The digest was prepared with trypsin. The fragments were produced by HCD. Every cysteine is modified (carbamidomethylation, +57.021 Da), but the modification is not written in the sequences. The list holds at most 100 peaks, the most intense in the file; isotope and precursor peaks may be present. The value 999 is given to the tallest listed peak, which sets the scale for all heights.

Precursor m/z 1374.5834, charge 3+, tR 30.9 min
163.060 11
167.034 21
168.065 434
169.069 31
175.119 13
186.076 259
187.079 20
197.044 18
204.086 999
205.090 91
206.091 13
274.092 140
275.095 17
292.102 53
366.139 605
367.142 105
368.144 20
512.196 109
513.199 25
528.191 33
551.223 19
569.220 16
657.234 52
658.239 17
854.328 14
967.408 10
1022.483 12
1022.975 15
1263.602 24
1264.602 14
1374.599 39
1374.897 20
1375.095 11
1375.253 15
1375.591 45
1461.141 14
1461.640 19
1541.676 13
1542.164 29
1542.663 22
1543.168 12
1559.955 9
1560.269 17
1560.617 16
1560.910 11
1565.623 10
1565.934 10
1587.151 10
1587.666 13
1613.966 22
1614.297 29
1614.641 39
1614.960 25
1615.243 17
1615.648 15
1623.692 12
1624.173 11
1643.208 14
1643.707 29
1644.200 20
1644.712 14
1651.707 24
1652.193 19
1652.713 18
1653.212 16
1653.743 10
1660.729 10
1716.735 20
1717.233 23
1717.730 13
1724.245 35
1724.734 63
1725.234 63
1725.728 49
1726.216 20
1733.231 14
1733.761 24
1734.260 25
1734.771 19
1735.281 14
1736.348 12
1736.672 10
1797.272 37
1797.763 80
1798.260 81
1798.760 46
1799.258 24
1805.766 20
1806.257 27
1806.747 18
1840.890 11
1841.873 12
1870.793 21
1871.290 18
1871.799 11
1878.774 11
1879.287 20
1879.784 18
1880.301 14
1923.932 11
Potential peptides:
1. YLPVNSSLLTSDCSER carrying about 2280 Da of N-glycan of unsettled composition, taking the precursor as the M+1 isotope peak (prob. 90%)
Peak annotations: 204.086 [oxonium HexNAc], 366.139 [oxonium HexHexNAc], 168.065 [oxonium HexNAc-2H2O], 186.076 [oxonium HexNAc-H2O], 512.196 [oxonium HexHexNAcFuc], 367.142 [oxonium HexHexNAc+i], 205.090 [oxonium HexNAc+i], 528.191 [oxonium Hex2HexNAc], 169.069 [oxonium HexNAc-2H2O+i], 513.199 [oxonium HexHexNAcFuc+i], 187.079 [oxonium HexNAc-H2O+i], 368.144 [oxonium HexHexNAc+2i], 551.223 [y4], 854.328 [y7], 175.119 [y1], 206.091 [oxonium HexNAc+2i], 1022.483 [Y1^2], 1840.890 [Y0], 967.408 [y8]